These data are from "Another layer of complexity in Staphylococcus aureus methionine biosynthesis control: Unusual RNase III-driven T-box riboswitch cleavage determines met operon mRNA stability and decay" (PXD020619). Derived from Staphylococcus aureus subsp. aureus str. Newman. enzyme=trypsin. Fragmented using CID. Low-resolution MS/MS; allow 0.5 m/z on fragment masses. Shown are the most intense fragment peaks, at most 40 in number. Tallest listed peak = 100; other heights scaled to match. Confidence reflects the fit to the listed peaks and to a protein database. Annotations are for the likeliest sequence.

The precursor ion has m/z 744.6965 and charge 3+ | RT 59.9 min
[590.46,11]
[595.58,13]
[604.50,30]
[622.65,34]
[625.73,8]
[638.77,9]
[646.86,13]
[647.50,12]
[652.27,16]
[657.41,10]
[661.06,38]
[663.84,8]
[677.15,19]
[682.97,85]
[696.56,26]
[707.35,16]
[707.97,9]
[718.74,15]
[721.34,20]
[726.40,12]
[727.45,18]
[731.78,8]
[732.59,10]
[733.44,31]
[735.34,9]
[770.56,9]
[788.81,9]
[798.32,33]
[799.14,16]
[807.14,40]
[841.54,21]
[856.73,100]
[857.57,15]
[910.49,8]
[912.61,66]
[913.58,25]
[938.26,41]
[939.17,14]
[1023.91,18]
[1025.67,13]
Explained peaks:
m/z 657.41: y5
m/z 770.56: y6 +L
m/z 841.54: y7 +A
m/z 912.61: y8 +A
m/z 1025.67: y9 +I
m/z 638.77: y11++ +NH
m/z 707.35: y12++ +H
m/z 807.14: y14++ +QA
m/z 856.73: y15++ +V
m/z 938.26: y16++ +Y
m/z 625.73: y16+++
m/z 1023.91: y18++ +GN
m/z 682.97: y18+++
m/z 721.34: y19+++ +D
m/z 604.50: b11++
m/z 661.06: b12++ +I
m/z 696.56: b13++ +A
m/z 731.78: b14++ +A
m/z 788.81: b15++ +L
m/z 913.58: y8 isotope
Best hit: ADGNYVQAHNHIAALNEQMK(+8.01)
Est. probability: 0.99
Alternatives: nothing close
Modifications: a heavy SILAC label on K20
Elemental formula: C88[13C]6H146N28[15N]2O31S
Monoisotopic mass: 2231.0633 Da
Error: +2.0 ppm
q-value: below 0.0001
From protein: Septation ring formation regulator EzrA (ezrA, A6QHQ1)
Protein positions: 189-208
Measured neutral mass: 2231.068 Da
Order not fixed by the main ion series: G3-N4, Q7-A8, N10-H11, N16-K20